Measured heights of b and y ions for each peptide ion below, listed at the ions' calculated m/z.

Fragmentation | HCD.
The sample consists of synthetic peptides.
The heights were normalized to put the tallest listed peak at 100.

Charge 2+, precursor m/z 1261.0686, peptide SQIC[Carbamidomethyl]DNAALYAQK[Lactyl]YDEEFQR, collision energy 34
(175.119, 35%) = y1+,
(216.098, 100%) = b2+,
(303.178, 11%) = y2+,
(329.182, 22%) = b3+,
(450.246, 31%) = y3+,
(579.289, 21%) = y4+,
(708.331, 72%) = y5+,
(823.358, 26%) = y6+,
(902.431, 5%) = y14++,
(986.421, 35%) = y7+,
(1186.537, 39%) = y8+,
(1314.596, 30%) = y9+,
(1385.633, 66%) = y10+,
(1548.697, 75%) = y11+,
(1661.781, 34%) = y12+,
(1732.818, 36%) = y13+,
(1803.855, 10%) = y14+,
(1917.898, 7%) = y15+

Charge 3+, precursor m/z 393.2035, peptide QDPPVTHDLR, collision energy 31
(175.119, 54%) = y1+,
(244.093, 3%) = b2+,
(270.648, 3%) = y4++,
(288.203, 28%) = y2+,
(321.172, 8%) = y5++,
(341.146, 1%) = b3+,
(370.706, 3%) = y6++,
(403.230, 100%) = y3+,
(419.233, 19%) = y7++,
(438.198, 1%) = b4+,
(467.759, 19%) = y8++,
(525.272, 3%) = y9++,
(540.289, 6%) = y4+,
(638.314, 1%) = b6+,
(641.337, 15%) = y5+,
(740.405, 2%) = y6+,
(837.458, 11%) = y7+

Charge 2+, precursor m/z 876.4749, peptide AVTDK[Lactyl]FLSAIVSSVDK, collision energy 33
(147.113, 46%) = y1+,
(171.113, 66%) = b2+,
(262.140, 41%) = y2+,
(272.160, 40%) = b3+,
(361.208, 12%) = y3+,
(387.187, 26%) = b4+,
(448.240, 39%) = y4+,
(535.272, 90%) = y5+,
(587.304, 24%) = b5+,
(634.341, 62%) = y6+,
(683.385, 7%) = y12++,
(734.372, 11%) = b6+,
(747.425, 36%) = y7+,
(803.422, 9%) = b15++,
(818.462, 32%) = y8+,
(905.494, 100%) = y9+,
(934.488, 14%) = b8+,
(1018.578, 79%) = y10+,
(1165.646, 49%) = y11+,
(1365.762, 8%) = y12+

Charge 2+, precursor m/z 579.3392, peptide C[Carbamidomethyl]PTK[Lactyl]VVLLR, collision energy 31
(175.119, 61%) = y1+,
(288.203, 23%) = y2+,
(359.138, 1%) = b3+,
(379.199, 2%) = b6++,
(400.274, 1%) = y6++,
(401.287, 40%) = y3+,
(435.741, 1%) = b7++,
(450.797, 20%) = y7++,
(499.324, 68%) = y8++,
(500.355, 70%) = y4+,
(599.424, 100%) = y5+,
(658.323, 1%) = b5+,
(799.540, 50%) = y6+,
(900.588, 50%) = y7+,
(997.640, 16%) = y8+

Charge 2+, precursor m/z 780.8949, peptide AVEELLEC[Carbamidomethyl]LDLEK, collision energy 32
(147.113, 32%) = y1+,
(171.113, 100%) = b2+,
(276.155, 14%) = y2+,
(300.155, 26%) = b3+,
(389.239, 20%) = y3+,
(429.198, 33%) = b4+,
(504.266, 27%) = y4+,
(510.258, 4%) = y8++,
(542.282, 16%) = b5+,
(617.350, 23%) = y5+,
(655.366, 10%) = b6+,
(745.376, 18%) = y12++,
(777.381, 37%) = y6+,
(784.409, 2%) = b7+,
(906.424, 59%) = y7+,
(1019.508, 37%) = y8+,
(1057.523, 4%) = b9+,
(1132.592, 35%) = y9+,
(1261.634, 8%) = y10+,
(1390.677, 29%) = y11+

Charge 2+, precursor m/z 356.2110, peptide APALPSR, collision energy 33
(169.097, 61%) = b2+,
(175.119, 32%) = y1+,
(236.648, 1%) = y4++,
(240.134, 14%) = b3+,
(262.151, 3%) = y2+,
(320.692, 14%) = y6++,
(353.218, 1%) = b4+,
(359.204, 77%) = y3+,
(472.288, 46%) = y4+,
(543.325, 100%) = y5+,
(640.378, 14%) = y6+

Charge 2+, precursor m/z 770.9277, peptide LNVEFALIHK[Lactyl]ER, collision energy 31
(175.119, 54%) = y1+,
(228.134, 100%) = b2+,
(304.162, 8%) = y2+,
(327.203, 19%) = b3+,
(434.256, 6%) = y6++,
(456.245, 10%) = b4+,
(469.775, 3%) = y7++,
(504.278, 31%) = y3+,
(543.309, 10%) = y8++,
(603.314, 18%) = b5+,
(607.830, 6%) = y9++,
(641.337, 56%) = y4+,
(657.364, 72%) = y10++,
(674.351, 8%) = b6+,
(754.421, 51%) = y5+,
(787.435, 2%) = b7+,
(867.505, 34%) = y6+,
(900.519, 8%) = b8+,
(938.542, 35%) = y7+,
(1037.578, 2%) = b9+,
(1085.610, 38%) = y8+,
(1214.653, 35%) = y9+,
(1237.694, 3%) = b10+,
(1313.721, 17%) = y10+,
(1366.737, 1%) = b11+

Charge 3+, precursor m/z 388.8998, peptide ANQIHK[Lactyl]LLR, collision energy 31
(175.119, 90%) = y1+,
(186.087, 23%) = b2+,
(288.203, 40%) = y2+,
(301.205, 2%) = y4++,
(314.146, 5%) = b3+,
(369.735, 100%) = y5++,
(401.287, 39%) = y3+,
(426.277, 36%) = y6++,
(490.306, 8%) = y7++,
(495.790, 7%) = b8++,
(547.327, 42%) = y8++,
(564.289, 4%) = b5+,
(601.403, 57%) = y4+,
(738.462, 54%) = y5+,
(851.546, 15%) = y6+,
(979.605, 1%) = y7+

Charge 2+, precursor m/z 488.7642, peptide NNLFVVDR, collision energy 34
(175.119, 92%) = y1+,
(229.093, 53%) = b2+,
(290.146, 10%) = y2+,
(342.177, 24%) = b3+,
(389.214, 26%) = y3+,
(431.743, 26%) = y7++,
(488.283, 88%) = y4+,
(489.246, 34%) = b4+,
(635.351, 100%) = y5+,
(687.382, 7%) = b6+,
(748.435, 46%) = y6+,
(862.478, 25%) = y7+

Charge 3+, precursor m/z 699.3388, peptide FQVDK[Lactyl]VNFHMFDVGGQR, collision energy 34
(175.119, 91%) = y1+,
(276.134, 100%) = b2+,
(303.178, 7%) = y2+,
(360.199, 10%) = y3+,
(375.203, 9%) = b3+,
(417.220, 31%) = y4+,
(490.230, 48%) = b4+,
(516.289, 76%) = y5+,
(523.745, 28%) = y9++,
(597.280, 12%) = y10++,
(631.316, 31%) = y6+,
(654.301, 35%) = y11++,
(703.835, 9%) = y12++,
(778.384, 53%) = y7+,
(803.893, 22%) = y13++,
(861.407, 45%) = y14++,
(909.425, 73%) = y8+,
(910.941, 49%) = y15++,
(1046.484, 64%) = y9+,
(1193.552, 32%) = y10+,
(1307.595, 46%) = y11+,
(1406.663, 23%) = y12+